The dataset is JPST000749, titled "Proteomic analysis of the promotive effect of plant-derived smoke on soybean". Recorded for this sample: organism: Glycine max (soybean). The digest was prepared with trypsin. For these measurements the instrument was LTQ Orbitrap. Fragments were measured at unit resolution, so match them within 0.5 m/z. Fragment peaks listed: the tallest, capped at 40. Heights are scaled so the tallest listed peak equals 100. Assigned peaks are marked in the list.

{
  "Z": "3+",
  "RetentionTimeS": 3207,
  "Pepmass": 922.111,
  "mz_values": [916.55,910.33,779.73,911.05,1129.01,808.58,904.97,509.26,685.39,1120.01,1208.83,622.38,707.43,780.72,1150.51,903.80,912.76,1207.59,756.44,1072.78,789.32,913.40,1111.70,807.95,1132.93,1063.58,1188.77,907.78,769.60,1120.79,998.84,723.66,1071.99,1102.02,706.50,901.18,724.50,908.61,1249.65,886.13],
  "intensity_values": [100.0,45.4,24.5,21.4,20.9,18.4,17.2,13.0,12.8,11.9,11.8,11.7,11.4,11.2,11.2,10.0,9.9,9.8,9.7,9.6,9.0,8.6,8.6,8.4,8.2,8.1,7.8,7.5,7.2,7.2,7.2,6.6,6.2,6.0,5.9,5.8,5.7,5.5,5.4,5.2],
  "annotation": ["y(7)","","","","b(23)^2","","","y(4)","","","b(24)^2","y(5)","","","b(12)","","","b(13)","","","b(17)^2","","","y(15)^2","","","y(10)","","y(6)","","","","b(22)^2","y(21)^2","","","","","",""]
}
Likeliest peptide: HTGPGILSMANAGPGTNGSQFFIC[Carbamidomethyl]TTK
Confidence in the match: 90%
Alternatives: none
PTMs: carbamidomethylation on C24 | Formula: C119H186N34O38S2 | Theoretical neutral mass: 2763.3109 Da | Cleavages seen: 9 of 26 | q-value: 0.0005 | Observed mass: 2763.311 Da | Order not shown by the fragments: H1-I6, L7-A12, P14-N17, G18-Q20, T25-K27